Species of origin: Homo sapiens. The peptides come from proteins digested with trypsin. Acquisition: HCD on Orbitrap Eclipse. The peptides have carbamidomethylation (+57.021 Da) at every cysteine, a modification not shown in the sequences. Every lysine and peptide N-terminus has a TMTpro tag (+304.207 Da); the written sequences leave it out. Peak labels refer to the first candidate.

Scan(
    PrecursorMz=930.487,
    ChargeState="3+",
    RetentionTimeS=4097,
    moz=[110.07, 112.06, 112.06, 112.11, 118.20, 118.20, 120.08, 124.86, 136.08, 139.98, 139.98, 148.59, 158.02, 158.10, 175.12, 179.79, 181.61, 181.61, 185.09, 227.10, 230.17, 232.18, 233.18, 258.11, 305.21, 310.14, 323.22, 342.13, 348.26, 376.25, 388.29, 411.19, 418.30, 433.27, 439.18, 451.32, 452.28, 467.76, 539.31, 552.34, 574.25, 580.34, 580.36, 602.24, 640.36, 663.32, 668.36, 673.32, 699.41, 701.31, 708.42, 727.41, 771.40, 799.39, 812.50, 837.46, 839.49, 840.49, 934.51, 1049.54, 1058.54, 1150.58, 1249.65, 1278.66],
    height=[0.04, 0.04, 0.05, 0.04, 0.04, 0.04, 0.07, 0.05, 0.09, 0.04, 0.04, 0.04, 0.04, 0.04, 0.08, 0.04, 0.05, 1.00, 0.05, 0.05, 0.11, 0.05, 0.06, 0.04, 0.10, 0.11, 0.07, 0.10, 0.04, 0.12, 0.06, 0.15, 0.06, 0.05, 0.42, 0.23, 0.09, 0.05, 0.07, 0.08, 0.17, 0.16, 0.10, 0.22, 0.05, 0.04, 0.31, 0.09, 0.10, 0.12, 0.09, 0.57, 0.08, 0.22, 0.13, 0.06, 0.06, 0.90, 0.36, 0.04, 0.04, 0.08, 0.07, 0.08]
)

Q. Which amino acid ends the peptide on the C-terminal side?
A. K = lysine.

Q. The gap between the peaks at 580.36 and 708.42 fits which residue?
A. For a gap of 128.06, the match is glutamine (Q), with residue mass 128.06.

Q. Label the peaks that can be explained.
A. {"F immonium": 120.08, "Y immonium": 136.08, "intact tag": 305.21, "int PPD": 310.14, "int PDE": 342.13, "a1": 348.26, "b1": 376.25, "b2": 433.27, "int PPDE": 439.18, "y1": 451.32, "y5(2+)": 467.76, "a3": 552.34, "b3": 580.34, "y2": 580.36, "int PPDEY": 602.24, "a4": 699.41, "int PPDEYV": 701.31, "y3": 708.42, "b4": 727.41, "a5": 812.50, "y4": 837.46, "b5": 840.49, "y5": 934.51, "y6": 1049.54, "y7": 1150.58, "y8": 1249.65, "b9": 1278.66}

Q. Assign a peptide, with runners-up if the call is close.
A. AGFFLPPDEYVVTDPEQEK
Chance of being right: 99%

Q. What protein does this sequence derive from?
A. Mediator of DNA damage checkpoint protein 1 (MDC1, Q14676), residues 1959 to 1977.